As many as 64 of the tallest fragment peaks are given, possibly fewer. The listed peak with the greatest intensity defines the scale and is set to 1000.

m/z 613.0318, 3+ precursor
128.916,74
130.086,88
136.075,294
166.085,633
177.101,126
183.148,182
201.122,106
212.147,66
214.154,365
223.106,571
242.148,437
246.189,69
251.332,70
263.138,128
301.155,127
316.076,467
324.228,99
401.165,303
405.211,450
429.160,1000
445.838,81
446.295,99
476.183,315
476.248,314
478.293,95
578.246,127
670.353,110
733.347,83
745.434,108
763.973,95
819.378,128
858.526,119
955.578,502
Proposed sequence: VSNLQQLVPLLE[Carbamidomethyl]SVIK, tentative, 40%
Fragment assignments:
128.916,74 "?"
130.086,88 "y1-NH3"
136.075,294 "?"
166.085,633 "?"
177.101,126 "?"
183.148,182 "?"
201.122,106 "?"
212.147,66 "?"
214.154,365 "?"
223.106,571 "?"
242.148,437 "?"
246.189,69 "?"
251.332,70 "?"
263.138,128 "?"
301.155,127 "?"
316.076,467 "?"
324.228,99 "?"
401.165,303 "?"
405.211,450 "?"
429.160,1000 "?"
445.838,81 "?"
446.295,99 "y4"
476.183,315 "?"
476.248,314 "?"
478.293,95 "y8++"
578.246,127 "?"
670.353,110 "b6"
733.347,83 "?"
745.434,108 "y6"
763.973,95 "?"
819.378,128 "?"
858.526,119 "y7"
955.578,502 "y8"

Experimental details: Source organism: Phaeodactylum tricornutum. Conditions of this sample: material: cells. The proteins were cleaved with trypsin. MS instrument: Q Exactive Plus.